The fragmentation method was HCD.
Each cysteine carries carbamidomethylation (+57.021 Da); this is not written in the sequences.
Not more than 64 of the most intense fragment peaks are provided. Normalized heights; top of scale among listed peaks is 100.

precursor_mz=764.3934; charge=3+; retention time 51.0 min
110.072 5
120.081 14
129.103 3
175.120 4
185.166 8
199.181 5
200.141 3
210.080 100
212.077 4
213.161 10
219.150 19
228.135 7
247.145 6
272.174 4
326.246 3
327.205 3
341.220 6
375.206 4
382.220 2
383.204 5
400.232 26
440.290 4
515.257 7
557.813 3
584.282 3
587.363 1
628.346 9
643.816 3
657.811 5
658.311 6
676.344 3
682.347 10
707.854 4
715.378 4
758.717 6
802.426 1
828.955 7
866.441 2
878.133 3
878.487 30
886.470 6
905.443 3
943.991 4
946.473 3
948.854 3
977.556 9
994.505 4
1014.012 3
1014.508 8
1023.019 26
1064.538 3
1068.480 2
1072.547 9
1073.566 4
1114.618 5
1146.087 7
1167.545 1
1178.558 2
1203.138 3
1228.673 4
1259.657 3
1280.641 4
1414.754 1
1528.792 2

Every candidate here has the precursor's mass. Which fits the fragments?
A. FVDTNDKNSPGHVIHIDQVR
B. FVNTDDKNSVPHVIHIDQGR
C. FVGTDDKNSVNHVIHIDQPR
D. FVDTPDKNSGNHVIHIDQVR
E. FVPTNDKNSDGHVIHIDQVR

Candidate C: FVGTDDKNSVNHVIHIDQPR. Looking at matched b and y ions, we get 4 for A, 4 for B, 22 for C, 5 for D and 4 for E.

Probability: 99%
Marked peaks: 175.12 is y1, 272.17 is y2, 400.23 is y3, 515.26 is y4, 628.35 is y5, 383.20 is y6²⁺, 878.49 is y7, 977.56 is y8, 1114.62 is y9, 557.81 is y9²⁺, 1228.67 is y10, 1414.75 is y12, 1528.79 is y13, 828.96 is y14²⁺, 886.47 is y15²⁺, 943.99 is y16²⁺, 994.51 is y17²⁺, 1023.02 is y18²⁺, 682.35 is y18³⁺, 1072.55 is y19²⁺, 247.15 is b2, 657.81 is b12²⁺, 946.47 is b17²⁺, 382.22 is y3-H2O, 1014.01 is y18-H2O²⁺, 1014.51 is y18-NH3²⁺, 219.15 is a2, 758.72 is precursor-NH3³⁺, 1146.09 is precursor²⁺, 185.17 is internal-VI-CO, 213.16 is internal-VI, 110.07 is imm. H, 120.08 is imm. F, 658.31 is b12²⁺ iso1